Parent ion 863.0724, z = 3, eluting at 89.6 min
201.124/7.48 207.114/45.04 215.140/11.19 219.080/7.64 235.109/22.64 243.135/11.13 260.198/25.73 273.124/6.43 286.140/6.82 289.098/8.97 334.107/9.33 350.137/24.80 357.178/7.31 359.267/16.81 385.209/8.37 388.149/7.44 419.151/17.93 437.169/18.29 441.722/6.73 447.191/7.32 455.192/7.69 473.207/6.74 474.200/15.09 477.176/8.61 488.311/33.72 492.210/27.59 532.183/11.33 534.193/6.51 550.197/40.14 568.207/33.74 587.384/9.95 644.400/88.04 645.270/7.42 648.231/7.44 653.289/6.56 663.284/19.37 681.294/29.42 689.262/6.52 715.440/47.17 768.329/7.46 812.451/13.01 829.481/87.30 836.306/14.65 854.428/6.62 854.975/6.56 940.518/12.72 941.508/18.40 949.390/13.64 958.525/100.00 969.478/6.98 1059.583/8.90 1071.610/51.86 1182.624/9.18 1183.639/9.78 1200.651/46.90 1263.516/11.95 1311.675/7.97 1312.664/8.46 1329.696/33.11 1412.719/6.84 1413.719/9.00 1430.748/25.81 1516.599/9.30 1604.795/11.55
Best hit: SFDSMISTNC[+71.0371]TEELENAGVEVLK, probability 90%
Molecular formula: C108H175N27O42S2; Cleavages seen: 19 of 22; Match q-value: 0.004; Species: Homo sapiens; Order taken from the database: S1-F2, T8-N9, L22-K23
Peak assignments:
260.198,y2
359.267,y3
488.311,y4
587.384,y5
644.400,y6
715.440,y7
829.481,y8
958.525,y9
1071.610,y10
1200.651,y11
1329.696,y12
1430.748,y13
1604.795,y14
235.109,b2
350.137,b3
437.169,b4
568.207,b5
681.294,b6
768.329,b7
1516.599,b13
812.451,y8-NH3
940.518,y9-H2O
941.508,y9-NH3
1183.639,y11-NH3
1311.675,y12-H2O
1312.664,y12-NH3
1413.719,y13-NH3
550.197,b5-H2O
663.284,b6-H2O
207.114,a2
201.124,internal IS
215.140,internal EL-CO
219.080,internal SM
243.135,internal EL
286.140,internal GVE
289.098,internal NC[+71.0371]
334.107,internal DSM
357.178,internal LEN
385.209,internal GVEV
447.191,internal DSMI
477.176,internal STNC[+71.0371]
534.193,internal C[+71.0371]TEE

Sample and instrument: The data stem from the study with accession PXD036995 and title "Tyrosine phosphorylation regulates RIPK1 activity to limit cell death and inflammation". The analysed material came from Homo sapiens. The sample: strain: HEK293T; material: cells; genotype: overexpression of Flag-tagged human RIPK1; treatment: anti-Flag pull-down of Flag-RIPK1; extract: anti-Flag immunoprecipitate, in-gel tryptic digest. Proteolytic enzyme: trypsin. Mass spectrometer Orbitrap Fusion, fragmentation HCD.